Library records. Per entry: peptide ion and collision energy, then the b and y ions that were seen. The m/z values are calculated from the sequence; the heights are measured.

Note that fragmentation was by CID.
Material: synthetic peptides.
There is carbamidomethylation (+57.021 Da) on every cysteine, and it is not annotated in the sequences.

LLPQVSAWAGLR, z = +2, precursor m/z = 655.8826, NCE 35
[227.175,1] = b2
[288.203,1] = y2
[324.228,1] = b3
[345.224,1] = y3
[416.262,1] = y4
[430.243,1] = y8^2
[452.287,1] = b4
[494.272,1] = y9^2
[542.799,100] = y10^2
[551.355,2] = b5
[599.341,1] = y11^2
[602.341,2] = y5
[638.387,3] = b6
[673.378,2] = y6
[709.424,1] = b7
[760.410,4] = y7
[859.478,2] = y8
[895.504,1] = b8
[966.541,1] = b9
[987.537,1] = y9
[1023.562,1] = b10
[1084.590,5] = y10
[1136.646,1] = b11
[1197.674,1] = y11

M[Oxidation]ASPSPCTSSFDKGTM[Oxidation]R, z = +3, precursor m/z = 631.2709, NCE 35
[212.105,1] = y3^2
[219.080,9] = b2
[304.663,1] = y5^2
[306.112,5] = b3
[322.154,1] = y2
[362.176,1] = y6^2
[403.165,1] = b4
[423.202,1] = y3
[435.711,1] = y7^2
[479.227,1] = y8^2
[480.223,1] = y4
[490.197,2] = b5
[522.743,1] = y9^2
[573.266,1] = y10^2
[587.249,1] = b6
[608.318,2] = y5
[653.282,1] = y11^2
[701.808,8] = y12^2
[723.345,1] = y6
[735.305,1] = b14^2
[745.324,3] = y13^2
[747.280,1] = b7
[785.829,1] = b15^2
[793.851,100] = y14^2
[837.367,38] = y15^2
[848.328,1] = b8
[870.414,1] = y7
[872.885,4] = y16^2
[935.360,1] = b9
[957.446,1] = y8
[1044.478,1] = y9
[1145.526,1] = y10
[1284.487,1] = b12
[1412.582,1] = b13

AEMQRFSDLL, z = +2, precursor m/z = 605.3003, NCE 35
[201.087,5] = b2
[245.186,6] = y2
[308.647,1] = b5^2
[332.127,1] = b3
[360.213,2] = y3
[382.181,1] = b6^2
[425.697,1] = b7^2
[439.740,1] = y7^2
[447.245,2] = y4
[460.186,2] = b4
[483.211,13] = b8^2
[505.260,14] = y8^2
[539.753,100] = b9^2
[569.782,1] = y9^2
[594.313,4] = y5
[616.287,9] = b5
[750.414,5] = y6
[763.356,8] = b6
[850.388,11] = b7
[878.473,4] = y7
[965.415,18] = b8
[1009.514,6] = y8
[1078.499,8] = b9

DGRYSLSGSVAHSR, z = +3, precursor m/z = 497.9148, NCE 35
[165.082,1] = b3^2
[173.056,1] = b2
[175.119,6] = y1
[200.109,7] = y3^2
[235.627,13] = y4^2
[262.151,12] = y2
[285.161,10] = y5^2
[290.130,1] = b5^2
[328.677,9] = y6^2
[329.157,6] = b3
[357.188,10] = y7^2
[390.188,7] = b7^2
[399.210,45] = y3
[400.704,25] = y8^2
[418.698,3] = b8^2
[457.246,3] = y9^2
[462.215,15] = b9^2
[470.247,100] = y4
[492.220,86] = b4
[511.749,3] = b10^2
[547.267,4] = b11^2
[569.315,23] = y5
[579.252,9] = b5
[582.294,16] = y11^2
[615.797,5] = b12^2
[656.347,8] = y6
[659.313,6] = b13^2
[660.344,3] = y12^2
[692.336,19] = b6
[713.369,13] = y7
[779.368,8] = b7
[800.401,7] = y8
[836.390,8] = b8
[913.485,1] = y9
[923.422,14] = b9
[1000.517,1] = y10
[1022.490,4] = b10
[1093.527,3] = b11
[1163.580,1] = y11

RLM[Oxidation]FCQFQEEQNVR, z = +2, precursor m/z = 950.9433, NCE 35
[270.192,1] = b2
[274.187,2] = y2
[388.230,5] = y3
[417.228,3] = b3
[500.231,6] = b7^2
[516.289,71] = y4
[525.254,1] = y8^2
[564.260,5] = b8^2
[564.296,5] = b4
[589.283,6] = y9^2
[645.331,100] = y5
[669.299,1] = y10^2
[693.302,7] = b10^2
[724.327,10] = b5
[757.332,13] = b11^2
[774.374,14] = y6
[814.353,27] = b12^2
[816.351,1] = y12^2
[852.385,29] = b6
[863.887,19] = b13^2
[872.893,10] = y13^2
[902.433,34] = y7
[999.454,19] = b7
[1049.501,14] = y8
[1127.512,20] = b8
[1177.560,12] = y9
[1256.555,72] = b9
[1337.590,11] = y10
[1385.598,68] = b10
[1484.659,7] = y11
[1513.656,13] = b11
[1627.699,5] = b12
[1726.768,13] = b13
[1744.778,7] = y13

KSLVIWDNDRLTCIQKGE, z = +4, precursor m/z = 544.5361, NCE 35
[165.113,1] = b3^2
[167.092,1] = y3^2
[205.082,3] = y2
[216.134,2] = b2
[231.121,5] = y4^2
[271.189,2] = b5^2
[287.663,8] = y5^2
[329.218,8] = b3
[333.177,9] = y3
[364.229,23] = b6^2
[367.679,17] = y6^2
[368.866,2] = y9^3
[407.208,2] = y10^3
[409.888,5] = b10^3
[418.203,10] = y7^2
[421.742,14] = b7^2
[428.287,40] = b4
[445.222,15] = y11^3
[447.582,2] = b11^3
[461.235,52] = y4
[474.745,2] = y8^2
[478.764,16] = b8^2
[481.265,15] = b12^3
[483.565,22] = y12^3
[534.608,30] = b13^3
[536.277,55] = b9^2
[541.371,1] = b5
[552.795,11] = y9^2
[572.303,10] = b14^3
[574.320,34] = y5
[583.286,18] = y14^3
[610.309,29] = y10^2
[614.328,6] = b10^2
[616.309,4] = y15^3
[654.003,3] = y16^3
[657.688,2] = b16^3
[667.330,77] = y11^2
[670.870,26] = b11^2
[676.695,24] = b17^3
[683.014,3] = y17^3
[721.394,25] = b12^2
[724.844,100] = y12^2
[727.450,14] = b6
[734.350,28] = y6
[801.409,71] = b13^2
[817.883,50] = y13^2
[835.398,3] = y7
[842.477,4] = b7
[857.951,4] = b14^2
[874.425,2] = y14^2
[921.980,3] = b15^2
[923.959,1] = y15^2
[948.482,1] = y8
[956.520,7] = b8
[1014.538,1] = b17^2
[1071.547,1] = b9
[1104.583,1] = y9
[1227.648,1] = b10

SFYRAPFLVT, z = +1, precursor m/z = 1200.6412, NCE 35
[398.171,1] = b3
[479.286,1] = y4
[554.272,22] = b4
[576.339,4] = y5
[625.309,11] = b5
[647.376,2] = y6
[722.362,1] = b6
[803.477,2] = y7
[869.430,5] = b7
[966.541,7] = y8
[982.515,26] = b8
[1081.583,100] = b9
[1113.609,1] = y9

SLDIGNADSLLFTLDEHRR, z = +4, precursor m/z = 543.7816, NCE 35
[166.114,1] = y2^2
[175.119,2] = y1
[201.123,36] = b2
[234.643,1] = y3^2
[238.121,1] = y5^3
[299.164,2] = y4^2
[316.150,19] = b3
[331.220,1] = y2
[356.678,2] = y5^2
[358.521,5] = y8^3
[396.216,9] = y9^3
[413.220,9] = y6^2
[429.234,17] = b4
[433.910,6] = y10^3
[462.921,6] = y11^3
[463.744,19] = y7^2
[468.279,9] = y3
[486.256,5] = b5
[501.263,16] = y12^3
[537.278,88] = y8^2
[562.957,4] = y14^3
[593.820,82] = y9^2
[597.322,4] = y4
[600.299,12] = b6
[650.362,19] = y10^2
[658.001,75] = y17^3
[666.669,5] = b18^3
[671.336,4] = b7
[693.878,42] = y11^2
[695.696,5] = y18^3
[712.349,3] = y5
[751.392,47] = y12^2
[786.910,15] = y13^2
[843.932,5] = y14^2
[872.442,100] = y15^2
[873.395,31] = b9
[921.449,1] = b17^2
[926.480,1] = y7
[986.479,7] = b10
[986.498,7] = y17^2
[1099.563,1] = b11
[1246.631,1] = b12

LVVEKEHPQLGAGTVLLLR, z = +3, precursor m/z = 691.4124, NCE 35
[201.147,1] = y3^2
[213.160,4] = b2
[285.186,1] = b5^2
[288.203,2] = y2
[312.228,3] = b3
[349.708,1] = b6^2
[386.258,1] = y7^2
[401.287,3] = y3
[418.237,4] = b7^2
[421.777,1] = y8^2
[441.271,4] = b4
[450.287,2] = y9^2
[514.371,8] = y4
[530.793,9] = b9^2
[569.366,4] = b5
[570.859,6] = y11^2
[587.335,13] = b10^2
[613.440,8] = y5
[615.846,14] = b11^2
[619.385,69] = y12^2
[651.364,5] = b12^2
[698.408,4] = b6
[714.487,5] = y6
[730.399,2] = b14^2
[752.436,6] = y14^2
[771.509,15] = y7
[779.933,5] = b15^2
[816.483,17] = y15^2
[835.467,41] = b7
[836.475,19] = b16^2
[842.546,12] = y8
[881.005,17] = y16^2
[893.017,5] = b17^2
[899.567,43] = y9
[930.539,100] = y17^2
[932.520,7] = b8
[949.559,9] = b18^2
[980.073,10] = y18^2
[1012.651,17] = y10
[1060.579,1] = b9
[1140.710,3] = y11
[1173.663,1] = b10
[1230.684,1] = b11
[1237.763,3] = y12
[1358.743,1] = b13

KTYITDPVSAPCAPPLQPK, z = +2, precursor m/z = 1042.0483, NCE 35
[372.224,2] = y3
[485.308,3] = y4
[504.271,1] = y9^2
[506.297,5] = b4
[538.785,1] = b10^2
[582.361,3] = y5
[583.305,1] = y11^2
[587.311,1] = b11^2
[607.345,2] = b5
[667.326,3] = b12^2
[679.414,38] = y6
[681.366,4] = y13^2
[722.372,72] = b6
[750.451,5] = y7
[751.371,4] = b14^2
[789.403,4] = y15^2
[819.425,2] = b7
[856.440,1] = b16^2
[910.482,7] = y8
[918.493,15] = b8
[920.469,6] = b17^2
[927.477,6] = y17^2
[978.001,16] = y18^2
[1005.525,11] = b9
[1007.534,62] = y9
[1076.562,34] = b10
[1078.571,17] = y10
[1165.603,20] = y11
[1173.615,1] = b11
[1264.672,2] = y12
[1333.646,3] = b12
[1361.725,100] = y13
[1404.683,24] = b13
[1476.752,10] = y14
[1501.736,2] = b14
[1577.799,9] = y15
[1690.883,1] = y16
[1711.872,3] = b16
[1839.931,10] = b17
[1936.984,1] = b18

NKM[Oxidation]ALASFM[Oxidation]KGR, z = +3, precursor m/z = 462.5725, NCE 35
[175.119,1] = y1
[180.621,1] = y3^2
[231.112,1] = b4^2
[232.140,5] = y2
[243.145,10] = b2
[254.139,2] = y4^2
[287.655,1] = b5^2
[323.173,2] = b6^2
[327.673,9] = y5^2
[360.235,9] = y3
[366.689,1] = b7^2
[371.189,18] = y6^2
[390.181,4] = b3
[406.708,20] = y7^2
[463.250,1] = y8^2
[498.768,31] = y9^2
[507.271,10] = y4
[513.741,4] = b9^2
[572.286,100] = y10^2
[574.302,6] = b5
[577.788,3] = b10^2
[606.299,2] = b11^2
[636.334,6] = y11^2
[645.339,5] = b6
[654.339,5] = y5
[732.371,4] = b7
[741.371,8] = y6
[812.408,7] = y7
[879.439,1] = b8
[925.492,1] = y8
[996.530,1] = y9
[1026.475,1] = b9

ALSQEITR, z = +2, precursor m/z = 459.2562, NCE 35
[175.119,8] = y1
[185.128,38] = b2
[272.160,8] = b3
[276.167,12] = y2
[323.680,1] = y5^2
[367.196,44] = y6^2
[389.251,11] = y3
[400.219,3] = b4
[423.738,5] = y7^2
[518.293,16] = y4
[529.262,6] = b5
[642.346,7] = b6
[646.352,11] = y5
[733.384,100] = y6
[743.393,5] = b7
[846.468,1] = y7

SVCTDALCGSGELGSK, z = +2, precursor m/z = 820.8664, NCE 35
[234.145,1] = y2
[291.166,11] = y3
[347.138,6] = b3
[367.688,1] = y8^2
[404.250,13] = y4
[448.186,4] = b4
[504.245,1] = y10^2
[533.293,6] = y5
[563.213,8] = b5
[590.314,23] = y6
[597.277,1] = y12^2
[634.250,7] = b6
[677.346,14] = y7
[727.816,100] = y14^2
[734.368,56] = y8
[747.334,20] = b7
[777.350,2] = y15^2
[894.399,86] = y9
[907.365,18] = b8
[964.386,6] = b9
[1007.483,40] = y10
[1051.418,11] = b10
[1078.520,24] = y11
[1108.440,3] = b11
[1193.547,14] = y12
[1237.482,12] = b12
[1294.594,19] = y13
[1350.566,14] = b13
[1407.588,5] = b14
[1454.625,4] = y14
[1494.620,3] = b15
[1553.693,1] = y15